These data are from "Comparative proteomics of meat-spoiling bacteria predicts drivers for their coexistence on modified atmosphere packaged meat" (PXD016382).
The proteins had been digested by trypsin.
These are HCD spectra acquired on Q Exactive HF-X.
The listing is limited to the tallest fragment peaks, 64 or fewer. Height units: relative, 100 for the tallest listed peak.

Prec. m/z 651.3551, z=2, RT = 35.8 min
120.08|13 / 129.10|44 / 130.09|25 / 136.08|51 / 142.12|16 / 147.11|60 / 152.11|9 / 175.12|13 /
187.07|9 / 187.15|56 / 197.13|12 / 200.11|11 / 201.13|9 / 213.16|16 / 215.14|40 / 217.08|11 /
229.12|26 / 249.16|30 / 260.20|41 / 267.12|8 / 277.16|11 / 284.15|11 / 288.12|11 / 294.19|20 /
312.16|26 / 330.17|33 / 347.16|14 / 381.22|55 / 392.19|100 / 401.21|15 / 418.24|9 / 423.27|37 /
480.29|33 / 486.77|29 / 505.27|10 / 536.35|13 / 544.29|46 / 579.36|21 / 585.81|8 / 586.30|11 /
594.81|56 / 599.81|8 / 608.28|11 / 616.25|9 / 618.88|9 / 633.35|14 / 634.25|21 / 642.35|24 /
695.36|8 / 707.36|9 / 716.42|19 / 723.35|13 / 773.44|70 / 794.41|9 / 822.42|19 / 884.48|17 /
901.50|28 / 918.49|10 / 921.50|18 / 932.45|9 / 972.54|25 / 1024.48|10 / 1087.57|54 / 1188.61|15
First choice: LTDAQGHVVSFK [0.99]
Molecular formula: C58H92N16O18
Mass error: +13.9 ppm
Backbone bonds with an ion: 11 of 11
Assignments: 773.44 -> y7; 147.11 -> y1; 187.15 -> a2; 594.81 -> y11++; 381.22 -> y3; 1087.57 -> y10; 544.29 -> y10++; 129.10 -> y1-H2O; 215.14 -> b2; 480.29 -> y4; 330.17 -> b3; 486.77 -> y9++; 901.50 -> y8; 312.16 -> b3-H2O; 972.54 -> y9; 130.09 -> y1-NH3; 642.35 -> prec-H2O++; 579.36 -> y5; 294.19 -> y2; 716.42 -> y6; 822.42 -> b8; 921.50 -> b9; 884.48 -> y8-NH3; 1188.61 -> y11; 401.21 -> b4; 120.08 -> imm(F); 723.35 -> b7; 197.13 -> b2-H2O; 217.08 -> internal-TD; 586.30 -> y11-NH3++; 288.12 -> internal-TDA; 200.11 -> internal-AQ; 277.16 -> y2-NH3; 187.07 -> internal-DA; 585.81 -> y11-H2O++; 695.36 -> a7